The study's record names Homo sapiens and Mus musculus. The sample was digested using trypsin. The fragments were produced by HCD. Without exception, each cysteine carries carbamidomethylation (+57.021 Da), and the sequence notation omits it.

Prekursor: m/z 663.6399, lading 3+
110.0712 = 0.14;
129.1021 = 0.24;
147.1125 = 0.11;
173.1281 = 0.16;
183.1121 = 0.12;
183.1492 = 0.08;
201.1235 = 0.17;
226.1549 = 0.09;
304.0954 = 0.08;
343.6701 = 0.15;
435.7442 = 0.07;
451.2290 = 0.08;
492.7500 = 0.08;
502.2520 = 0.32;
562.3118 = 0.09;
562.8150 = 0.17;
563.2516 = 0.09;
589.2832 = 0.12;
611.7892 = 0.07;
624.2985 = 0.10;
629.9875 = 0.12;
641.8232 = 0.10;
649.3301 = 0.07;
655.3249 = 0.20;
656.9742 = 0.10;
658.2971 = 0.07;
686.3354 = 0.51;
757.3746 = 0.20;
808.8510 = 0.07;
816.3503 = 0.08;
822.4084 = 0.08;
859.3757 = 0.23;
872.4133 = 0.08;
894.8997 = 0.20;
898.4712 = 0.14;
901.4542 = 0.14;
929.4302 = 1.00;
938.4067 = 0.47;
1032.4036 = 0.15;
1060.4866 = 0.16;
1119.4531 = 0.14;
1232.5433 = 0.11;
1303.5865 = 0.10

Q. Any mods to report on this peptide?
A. No, there is none to report.

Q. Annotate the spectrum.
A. 129.1021 -> y1-H2O, 147.1125 -> y1, 173.1281 -> a2, 183.1121 -> b2-H2O, 201.1235 -> b2, 304.0954 -> MGD internal, 343.6701 -> y6^2+, 502.2520 -> y4, 589.2832 -> y5, 686.3354 -> y6, 757.3746 -> y7, 859.3757 -> y17^2+, 872.4133 -> y8, 894.8997 -> y18^2+, 901.4542 -> a10, 929.4302 -> b10, 938.4067 -> y19^2+, 1060.4866 -> b11, 1232.5433 -> b13, 1303.5865 -> b14

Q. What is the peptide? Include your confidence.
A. LSAGNRDSGAMGDAPSPEEK (0.99)

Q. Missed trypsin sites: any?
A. Count: 1. Location: after R6.

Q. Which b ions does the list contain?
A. b2, b10, b11, b13 and b14.